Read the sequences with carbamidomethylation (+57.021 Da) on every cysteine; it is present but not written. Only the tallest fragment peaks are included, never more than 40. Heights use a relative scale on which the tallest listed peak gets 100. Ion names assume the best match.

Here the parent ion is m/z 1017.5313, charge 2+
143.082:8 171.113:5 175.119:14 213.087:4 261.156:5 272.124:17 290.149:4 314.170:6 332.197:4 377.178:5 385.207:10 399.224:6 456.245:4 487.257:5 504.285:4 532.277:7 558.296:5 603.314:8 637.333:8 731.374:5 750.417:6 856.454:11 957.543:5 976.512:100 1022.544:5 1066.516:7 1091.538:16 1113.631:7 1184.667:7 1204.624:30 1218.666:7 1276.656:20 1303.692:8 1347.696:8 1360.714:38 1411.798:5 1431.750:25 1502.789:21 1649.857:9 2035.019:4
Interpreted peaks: 175.119: y1 +R; 290.149: y2 +D; 377.178: y3 +S; 637.333: y5 +FI; 750.417: y6 +I; 976.512: y8 +PE; 1091.538: y9 +D; 1204.624: y10 +L; 1303.692: y11 +V; 1360.714: y12 +G; 1431.750: y13 +A; 1502.789: y14 +A; 1649.857: y15 +F; 143.082: b2 +AA; 272.124: b3 +E; 385.207: b4 +L; 532.277: b5 +F; 603.314: b6 +A; 731.374: b8 +AG; 504.285: a5; 213.087: DP internal; 314.170: AEL internal; 332.197: LFA internal; 487.257: PEIF internal
Likeliest peptide: AAELFAAGVLDPEIFISDR (confidence 0.99)
Modifications: none | Chemical formula: C93H144N22O29 | Precursor error: +0.5 ppm | Explained intensity: 77% | Backbone bonds with an ion: 15 of 18 | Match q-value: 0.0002 | Source protein: 2-deoxy-scyllo-inosamine dehydrogenase (SRIMR7_38210, A0ABY3ZD03) | Location: 287-305 | Taxon: Streptomyces rimosus | Neutral mass: 2033.048 Da | Order not fixed by the main ion series: P12-E13, F15-I16

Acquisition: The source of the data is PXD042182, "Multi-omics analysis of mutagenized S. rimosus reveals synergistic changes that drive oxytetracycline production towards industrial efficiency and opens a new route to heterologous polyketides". Source species: Streptomyces rimosus subsp. rimosus. The sample: material: cells. The digestion used trypsin. Which instrument? Q Exactive HF. The peak lists were processed by MaxQuant, which moves fragments of known charge to their 1+ m/z.